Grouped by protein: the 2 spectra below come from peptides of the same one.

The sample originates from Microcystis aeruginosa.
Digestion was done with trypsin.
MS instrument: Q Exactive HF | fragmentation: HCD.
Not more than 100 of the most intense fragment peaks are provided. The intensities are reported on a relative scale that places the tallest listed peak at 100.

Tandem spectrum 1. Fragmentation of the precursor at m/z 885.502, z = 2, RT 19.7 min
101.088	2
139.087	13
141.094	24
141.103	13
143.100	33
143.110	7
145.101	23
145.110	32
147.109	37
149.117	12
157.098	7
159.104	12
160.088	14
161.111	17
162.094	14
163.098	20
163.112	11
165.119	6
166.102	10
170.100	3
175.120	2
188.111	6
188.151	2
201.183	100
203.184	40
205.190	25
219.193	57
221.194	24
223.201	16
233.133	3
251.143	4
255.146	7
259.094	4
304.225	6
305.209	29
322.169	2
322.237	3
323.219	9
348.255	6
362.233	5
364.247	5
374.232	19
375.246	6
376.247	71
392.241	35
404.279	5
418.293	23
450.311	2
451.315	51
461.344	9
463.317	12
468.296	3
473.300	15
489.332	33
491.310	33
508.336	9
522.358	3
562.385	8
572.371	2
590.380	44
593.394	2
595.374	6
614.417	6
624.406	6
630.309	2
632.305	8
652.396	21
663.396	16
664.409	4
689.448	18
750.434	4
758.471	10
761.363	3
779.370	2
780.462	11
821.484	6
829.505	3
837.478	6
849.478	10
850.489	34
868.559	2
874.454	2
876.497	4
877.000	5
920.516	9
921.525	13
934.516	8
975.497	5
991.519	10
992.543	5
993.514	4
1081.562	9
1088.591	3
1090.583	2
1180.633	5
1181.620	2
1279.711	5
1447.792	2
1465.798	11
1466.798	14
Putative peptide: [iTRAQ8plex]-SVVVC[Carbamidomethyl]APTGSGK[iTRAQ8plex] (secure, 99%)
Assignments:
mz,ion
451.315,y1
508.336,y2
595.374,y3
652.396,y4
850.489,y6
921.525,y7
1081.562,y8
1180.633,y9
1279.711,y10
392.241,b1
491.310,b2
590.380,b3
689.448,b4
849.478,b5
920.516,b6
473.300,b2-H2O
572.371,b3-H2O
364.247,a1
463.317,a2
562.385,a3
821.484,a5
876.497,parent-H2O++
877.000,parent-NH3++

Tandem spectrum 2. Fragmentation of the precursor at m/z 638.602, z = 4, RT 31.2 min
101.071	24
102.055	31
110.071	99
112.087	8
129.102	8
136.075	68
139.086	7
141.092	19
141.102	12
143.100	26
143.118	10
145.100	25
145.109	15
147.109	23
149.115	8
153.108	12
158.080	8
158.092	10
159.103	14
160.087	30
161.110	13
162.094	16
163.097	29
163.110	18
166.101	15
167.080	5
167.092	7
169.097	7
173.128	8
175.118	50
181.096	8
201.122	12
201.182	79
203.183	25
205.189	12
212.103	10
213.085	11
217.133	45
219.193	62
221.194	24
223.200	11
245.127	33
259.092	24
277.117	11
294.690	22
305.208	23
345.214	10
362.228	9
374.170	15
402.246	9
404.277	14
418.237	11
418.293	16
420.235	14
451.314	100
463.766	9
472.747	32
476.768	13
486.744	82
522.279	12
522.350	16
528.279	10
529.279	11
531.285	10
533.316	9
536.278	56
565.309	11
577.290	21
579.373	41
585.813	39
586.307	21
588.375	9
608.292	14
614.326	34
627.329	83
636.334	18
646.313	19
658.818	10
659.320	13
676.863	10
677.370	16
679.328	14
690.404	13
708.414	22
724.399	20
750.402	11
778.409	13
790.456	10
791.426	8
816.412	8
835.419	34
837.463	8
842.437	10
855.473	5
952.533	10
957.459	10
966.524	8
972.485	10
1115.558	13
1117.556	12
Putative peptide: [iTRAQ8plex]-GMDAVGHVVTVQTPFEGAK[iTRAQ8plex] (secure, 99%)
Assignments:
mz,ion
451.314,y1
522.350,y2
579.373,y3
708.414,y4
855.473,y5
952.533,y6
476.768,y6++
790.456,y12++
362.228,b1
608.292,b3
679.328,b4
778.409,b5
835.419,b6
972.485,b7
486.744,b7++
536.278,b8++
585.813,b9++
636.334,b10++
690.404,y4-H2O
837.463,y5-H2O
627.329,b10-H2O++
676.863,b11-H2O++
791.426,b13-H2O++
750.402,a5
374.170,internal-PFE
101.071,Q immonium
102.055,E immonium
110.071,H immonium
305.208,tag ion
677.370,b11-H2O++ isotope

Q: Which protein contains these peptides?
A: Putative helicase (MAE_13000, B0JT78).

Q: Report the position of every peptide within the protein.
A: SVVVCAPTGSGK (36-47), GMDAVGHVVTVQTPFEGAK (478-496).

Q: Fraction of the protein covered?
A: Covered: 31 of 975 residues = 3%.